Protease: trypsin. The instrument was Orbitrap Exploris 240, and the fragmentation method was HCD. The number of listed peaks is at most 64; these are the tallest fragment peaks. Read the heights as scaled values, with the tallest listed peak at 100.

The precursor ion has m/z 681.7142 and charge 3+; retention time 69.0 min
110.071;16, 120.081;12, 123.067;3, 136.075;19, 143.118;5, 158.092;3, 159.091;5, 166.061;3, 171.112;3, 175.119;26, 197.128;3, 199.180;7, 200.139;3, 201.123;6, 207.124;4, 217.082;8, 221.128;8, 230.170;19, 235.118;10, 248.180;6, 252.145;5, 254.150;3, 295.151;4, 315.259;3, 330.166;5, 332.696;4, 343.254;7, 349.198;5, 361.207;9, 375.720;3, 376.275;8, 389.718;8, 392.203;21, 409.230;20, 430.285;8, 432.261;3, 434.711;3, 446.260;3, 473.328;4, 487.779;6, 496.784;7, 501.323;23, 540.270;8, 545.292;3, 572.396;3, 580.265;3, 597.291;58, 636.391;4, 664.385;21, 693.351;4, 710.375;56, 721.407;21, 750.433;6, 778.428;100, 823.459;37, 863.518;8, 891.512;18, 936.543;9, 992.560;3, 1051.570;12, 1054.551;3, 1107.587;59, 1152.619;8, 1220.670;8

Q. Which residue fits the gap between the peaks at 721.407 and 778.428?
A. The gap is 57.021, which matches glycine (G), residue mass 57.021.

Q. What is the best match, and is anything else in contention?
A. (tmt)-LSAYGGITDIIIGMPHR 99%

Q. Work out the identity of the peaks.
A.
110.07	imm. H
136.08	imm. Y
143.12	int. GI-CO
158.09	y1-NH3
171.11	int. GI
175.12	y1
207.12	int. PH-CO
217.08	int. TD
230.17	whole tag
235.12	int. PH
295.15	y2-NH3
315.26	a1
330.17	int. ITD
343.25	b1
392.20	y3-NH3
409.23	y3
430.29	b2
473.33	a3
501.32	b3
540.27	y4
580.27	y5-NH3
597.29	y5
636.39	a4
664.39	b4
693.35	y6-NH3
710.38	y6
721.41	b5
750.43	a6
778.43	b6
823.46	y7
863.52	a7
891.51	b7
936.54	y8
992.56	b8
1051.57	y9
1107.59	b9
1152.62	y10
1220.67	b10

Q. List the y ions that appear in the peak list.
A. y1, y3, y4, y5, y6, y7, y8, y9 and y10.

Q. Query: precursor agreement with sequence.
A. The expected m/z is 681.7135, making the error +1.1 ppm.

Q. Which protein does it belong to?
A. 2-oxoadipate dehydrogenase complex component E1 (Dhtkd1, A2ATU0), residues 209 to 225.